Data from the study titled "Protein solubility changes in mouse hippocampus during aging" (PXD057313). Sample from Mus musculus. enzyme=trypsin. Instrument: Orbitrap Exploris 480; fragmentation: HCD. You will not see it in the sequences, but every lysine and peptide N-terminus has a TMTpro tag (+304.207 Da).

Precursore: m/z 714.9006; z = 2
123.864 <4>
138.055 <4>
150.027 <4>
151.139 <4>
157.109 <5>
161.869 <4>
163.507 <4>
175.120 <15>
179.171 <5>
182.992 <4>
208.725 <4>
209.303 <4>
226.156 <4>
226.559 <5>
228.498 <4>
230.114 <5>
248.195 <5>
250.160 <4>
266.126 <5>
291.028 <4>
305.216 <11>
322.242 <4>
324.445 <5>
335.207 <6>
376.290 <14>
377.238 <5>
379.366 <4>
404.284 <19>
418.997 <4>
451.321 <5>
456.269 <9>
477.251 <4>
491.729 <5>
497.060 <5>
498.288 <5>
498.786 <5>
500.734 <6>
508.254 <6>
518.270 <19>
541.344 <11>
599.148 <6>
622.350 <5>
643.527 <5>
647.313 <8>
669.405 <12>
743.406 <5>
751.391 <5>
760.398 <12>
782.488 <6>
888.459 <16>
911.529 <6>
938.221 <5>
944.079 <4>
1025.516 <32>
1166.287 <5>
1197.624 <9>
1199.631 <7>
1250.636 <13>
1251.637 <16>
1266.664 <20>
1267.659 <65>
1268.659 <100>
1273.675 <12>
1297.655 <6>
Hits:
  VHQLETQNR (99%)
PTMs: only the fixed ones
Molecular formula: C54[13C]7H102N18[15N]2O19
Theoretical neutral mass: 1427.7806 Da
Mass error: +4.3 ppm
Bonds covered: 6 of 8
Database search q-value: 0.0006
Protein: Alpha-internexin (Ina, P46660)
Location: 112-120
Taxon: Mus musculus
Peak assignments:
123.864 <4> unknown
138.055 <4> unknown
150.027 <4> unknown
151.139 <4> unknown
157.109 <5> y1-H2O
161.869 <4> unknown
163.507 <4> unknown
175.120 <15> y1
179.171 <5> unknown
182.992 <4> unknown
208.725 <4> unknown
209.303 <4> unknown
226.156 <4> unknown
226.559 <5> unknown
228.498 <4> unknown
230.114 <5> unknown
248.195 <5> unknown
250.160 <4> unknown
266.126 <5> unknown
291.028 <4> unknown
305.216 <11> tag ion
322.242 <4> unknown
324.445 <5> unknown
335.207 <6> unknown
376.290 <14> a1
377.238 <5> unknown
379.366 <4> unknown
404.284 <19> b1
418.997 <4> unknown
451.321 <5> unknown
456.269 <9> b5++
477.251 <4> unknown
491.729 <5> unknown
497.060 <5> unknown
498.288 <5> unknown
498.786 <5> unknown
500.734 <6> unknown
508.254 <6> int. HQLE
518.270 <19> y4
541.344 <11> b2
599.148 <6> unknown
622.350 <5> unknown
643.527 <5> unknown
647.313 <8> y5
669.405 <12> b3
743.406 <5> unknown
751.391 <5> unknown
760.398 <12> y6
782.488 <6> b4
888.459 <16> y7
911.529 <6> b5
938.221 <5> unknown
944.079 <4> unknown
1025.516 <32> y8
1166.287 <5> unknown
1197.624 <9> unknown
1199.631 <7> unknown
1250.636 <13> unknown
1251.637 <16> unknown
1266.664 <20> unknown
1267.659 <65> unknown
1268.659 <100> unknown
1273.675 <12> unknown
1297.655 <6> unknown